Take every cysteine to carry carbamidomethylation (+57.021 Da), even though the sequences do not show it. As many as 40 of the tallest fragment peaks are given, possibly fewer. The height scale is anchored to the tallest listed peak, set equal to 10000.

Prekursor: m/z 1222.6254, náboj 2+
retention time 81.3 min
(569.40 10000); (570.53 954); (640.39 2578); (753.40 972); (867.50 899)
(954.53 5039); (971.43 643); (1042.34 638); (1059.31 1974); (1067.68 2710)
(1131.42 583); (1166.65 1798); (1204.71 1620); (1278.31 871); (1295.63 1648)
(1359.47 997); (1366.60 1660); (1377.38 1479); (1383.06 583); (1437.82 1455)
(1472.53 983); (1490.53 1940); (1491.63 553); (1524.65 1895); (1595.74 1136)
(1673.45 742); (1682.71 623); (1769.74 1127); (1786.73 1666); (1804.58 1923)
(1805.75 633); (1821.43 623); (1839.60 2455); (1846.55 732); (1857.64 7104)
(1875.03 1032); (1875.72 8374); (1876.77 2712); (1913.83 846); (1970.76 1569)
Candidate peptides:
* GPVGYGGSSSASAAEVISNLAPSIPR	99%
Modified residues: none
Calculated monoisotopic mass: 2443.2343 Da
Error: +0.8 ppm
Share of listed intensity explained: 87%
Bond coverage: 16 of 25
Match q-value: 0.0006
Source protein: Major ampullate spidroin 3B variant 1 (MaSp3B1, A0A8X6QY90)
Residues: 1058-1083
Assigned peaks:
569.40  y5
1875.72  b21
1857.64  b21-H2O
954.53  y9
1876.77  b21 iso1
1067.68  y22++ or y10
640.39  y6
1490.53  b17
1804.58  b20
1524.65  y15
1166.65  y11
1786.73  b20-H2O
1366.60  y13
1295.63  y12
1970.76  y21
1377.38  b16
1437.82  y14
1595.74  y16
1769.74  y18
1359.47  b16-H2O
1472.53  b17-H2O
753.40  y7
570.53  y5 iso1
867.50  y8
1278.31  b15
1913.83  y20
1673.45  b19-H2O
1805.75  b20 iso1
1682.71  y17
1131.42  b14-H2O
1491.63  b17 iso1

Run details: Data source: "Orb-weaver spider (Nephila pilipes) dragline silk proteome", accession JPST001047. Sampled organism(s): Nephila pilipes. Enzyme: trypsin. The mass spectrometer was LTQ Orbitrap. Expect fragment mass errors of up to 0.5 m/z.